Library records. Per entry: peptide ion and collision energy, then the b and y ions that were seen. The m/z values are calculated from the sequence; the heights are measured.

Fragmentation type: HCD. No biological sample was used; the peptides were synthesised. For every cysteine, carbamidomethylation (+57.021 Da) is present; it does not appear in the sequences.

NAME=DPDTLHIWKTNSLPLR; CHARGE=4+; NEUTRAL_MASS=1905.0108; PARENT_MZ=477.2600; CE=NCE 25
m/z,intensity,label
175.119,5.0,y(1)
193.132,15.0,y(3)^2
213.087,13.0,b(2)
288.203,2.0,y(2)
328.114,5.0,b(3)
340.156,7.0,b(6)^2
385.256,100.0,y(3)
396.698,2.0,b(7)^2
409.912,7.0,y(10)^3
429.162,2.0,b(4)
455.598,14.0,y(11)^3
464.782,4.0,y(8)^2
470.233,4.0,b(12)^3
493.293,9.0,y(12)^3
498.340,3.0,y(4)
507.928,5.0,b(13)^3
526.975,14.0,y(13)^3
542.246,1.0,b(5)
557.822,14.0,y(9)^2
565.318,100.0,y(14)^3
585.372,3.0,y(5)
597.669,26.0,y(15)^3
604.309,1.0,b(10)^2
614.364,11.0,y(10)^2
679.305,2.0,b(6)
682.893,3.0,y(11)^2
699.415,1.0,y(6)
704.846,3.0,b(12)^2
800.462,2.0,y(7)
$$$$

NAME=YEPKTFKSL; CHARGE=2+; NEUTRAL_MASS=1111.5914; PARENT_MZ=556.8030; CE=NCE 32
m/z,intensity,label
132.102,10.0,y(1)
219.134,31.0,y(2)
293.113,50.0,b(2)
347.229,14.0,y(3)
362.224,5.0,y(6)^2
410.750,100.0,y(7)^2
475.271,5.0,y(8)^2
491.256,3.0,b(8)^2
494.297,9.0,y(4)
595.345,30.0,y(5)
619.309,4.0,b(5)
723.440,17.0,y(6)
766.377,3.0,b(6)
820.493,99.0,y(7)
894.472,3.0,b(7)
949.535,2.0,y(8)
$$$$

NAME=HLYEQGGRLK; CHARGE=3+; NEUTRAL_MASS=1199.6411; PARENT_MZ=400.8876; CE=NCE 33
m/z,intensity,label
147.113,81.0,y(1)
251.150,100.0,b(2)
414.214,30.0,b(3)
473.319,20.0,y(4)
530.341,81.0,y(5)
543.256,20.0,b(4)
658.399,16.0,y(6)
$$$$

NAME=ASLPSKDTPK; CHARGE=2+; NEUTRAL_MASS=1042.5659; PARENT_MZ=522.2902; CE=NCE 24
m/z,intensity,label
147.113,3.0,y(1)
159.076,4.0,b(2)
244.166,8.0,y(2)
272.160,3.0,b(3)
345.213,12.0,y(3)
386.714,67.0,y(7)^2
443.256,28.0,y(8)^2
460.240,1.0,y(4)
486.772,9.0,y(9)^2
675.367,4.0,y(6)
699.367,12.0,b(7)
772.420,100.0,y(7)
800.415,6.0,b(8)
885.504,5.0,y(8)
$$$$

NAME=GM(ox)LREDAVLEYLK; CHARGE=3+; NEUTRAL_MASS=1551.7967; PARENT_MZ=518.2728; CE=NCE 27
m/z,intensity,label
147.113,8.0,y(1)
205.064,8.0,b(2)
237.628,1.0,b(4)^2
260.197,7.0,y(2)
333.197,18.0,y(5)^2
359.663,6.0,b(6)^2
382.731,7.0,y(6)^2
395.182,15.0,b(7)^2
423.260,17.0,y(3)
444.716,5.0,b(8)^2
474.249,3.0,b(4)
501.258,2.0,b(9)^2
552.303,39.0,y(4)
565.779,1.0,b(10)^2
603.292,2.0,b(5)
618.335,8.0,y(10)^2
665.387,100.0,y(5)
674.877,43.0,y(11)^2
718.319,12.0,b(6)
764.455,17.0,y(6)
789.356,62.0,b(7)
835.492,4.0,y(7)
888.424,25.0,b(8)
1001.508,1.0,b(9)
$$$$

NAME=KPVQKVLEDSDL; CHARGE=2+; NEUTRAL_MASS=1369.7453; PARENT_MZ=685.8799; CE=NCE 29
m/z,intensity,label
132.102,7.6,y(1)
226.155,10.1,b(2)
247.129,16.5,y(2)
325.223,8.9,b(3)
334.161,5.1,y(3)
449.188,5.1,y(4)
453.282,10.1,b(4)
461.790,7.6,b(8)^2
519.303,21.5,b(9)^2
562.819,12.7,b(10)^2
578.230,5.1,y(5)
581.377,6.3,b(5)
620.333,100.0,b(11)^2
621.832,11.4,y(11)^2
680.445,12.7,b(6)
691.314,6.3,y(6)
790.383,1.3,y(7)
793.529,12.7,b(7)
918.478,5.1,y(8)
922.572,12.7,b(8)
1037.599,7.6,b(9)
1046.536,5.1,y(9)
1124.631,5.1,b(10)
1145.605,7.6,y(10)
1239.658,3.8,b(11)
1242.658,16.5,y(11)
$$$$

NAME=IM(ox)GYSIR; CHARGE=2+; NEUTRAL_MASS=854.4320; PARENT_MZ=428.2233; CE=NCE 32
m/z,intensity,label
175.119,43.0,y(1)
261.127,5.0,b(2)
288.203,14.0,y(2)
318.148,2.0,b(3)
371.681,3.0,y(6)^2
375.235,15.0,y(3)
538.298,10.0,y(4)
595.320,100.0,y(5)
742.355,24.0,y(6)
$$$$

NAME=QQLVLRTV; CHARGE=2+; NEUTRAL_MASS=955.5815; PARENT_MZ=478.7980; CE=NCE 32
m/z,intensity,label
118.086,5.0,y(1)
219.134,10.0,y(2)
257.124,9.0,b(2)
369.735,2.0,b(6)^2
370.208,4.0,b(3)
375.235,26.0,y(3)
420.259,30.0,b(7)^2
488.319,100.0,y(4)
587.388,76.0,y(5)
700.472,91.0,y(6)
828.530,7.0,y(7)
839.510,1.0,b(7)
$$$$

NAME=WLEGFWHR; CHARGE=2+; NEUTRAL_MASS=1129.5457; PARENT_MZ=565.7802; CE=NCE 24
m/z,intensity,label
175.119,6.0,y(1)
300.171,32.0,b(2)
312.178,6.0,y(2)
416.198,10.0,y(6)^2
429.213,10.0,b(3)
472.741,10.0,y(7)^2
486.235,2.0,b(4)
498.257,10.0,y(3)
633.303,2.0,b(5)
645.326,6.0,y(4)
702.347,34.0,y(5)
831.390,100.0,y(6)
944.474,18.0,y(7)
956.441,5.0,b(7)
$$$$

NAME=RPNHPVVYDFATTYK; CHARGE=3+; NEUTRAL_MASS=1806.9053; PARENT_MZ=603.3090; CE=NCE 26
m/z,intensity,label
147.113,5.0,y(1)
253.135,10.0,b(4)^2
254.161,2.0,b(2)
301.662,11.0,b(5)^2
310.176,7.0,y(2)
351.196,100.0,b(6)^2
368.204,4.0,b(3)
400.730,63.0,b(7)^2
411.224,6.0,y(3)
482.262,8.0,b(8)^2
504.737,4.0,y(8)^2
505.263,97.0,b(4)
512.271,7.0,y(4)
539.775,27.0,b(9)^2
583.309,10.0,y(5)
613.309,8.0,b(10)^2
648.828,7.0,b(11)^2
652.332,42.0,y(11)^2
699.352,2.0,b(12)^2
701.384,8.0,b(6)
730.377,20.0,y(6)
749.875,1.0,b(13)^2
800.453,11.0,b(7)
845.404,25.0,y(7)
963.516,1.0,b(8)
1008.467,48.0,y(8)
1078.543,1.0,b(9)
1107.536,62.0,y(9)
1206.604,5.0,y(10)
1303.657,3.0,y(11)
$$$$

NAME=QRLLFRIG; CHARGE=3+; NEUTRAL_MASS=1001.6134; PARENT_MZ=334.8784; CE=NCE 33
m/z,intensity,label
189.123,7.0,y(2)
285.167,29.0,b(2)
345.224,28.0,y(3)
398.251,16.0,b(3)
437.785,5.0,y(7)^2
492.293,100.0,y(4)
511.335,3.0,b(4)
605.377,21.0,y(5)
658.404,7.0,b(5)
718.461,10.0,y(6)
$$$$

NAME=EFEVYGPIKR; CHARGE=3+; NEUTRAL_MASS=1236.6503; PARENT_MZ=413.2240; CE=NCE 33
m/z,intensity,label
175.119,30.0,y(1)
257.179,49.0,y(4)^2
277.118,9.0,b(2)
285.690,80.0,y(5)^2
303.214,18.0,y(2)
367.221,68.0,y(6)^2
416.298,16.0,y(3)
416.756,17.0,y(7)^2
481.277,7.0,y(8)^2
513.351,44.0,y(4)
570.372,100.0,y(5)
733.436,56.0,y(6)
832.504,4.0,y(7)
$$$$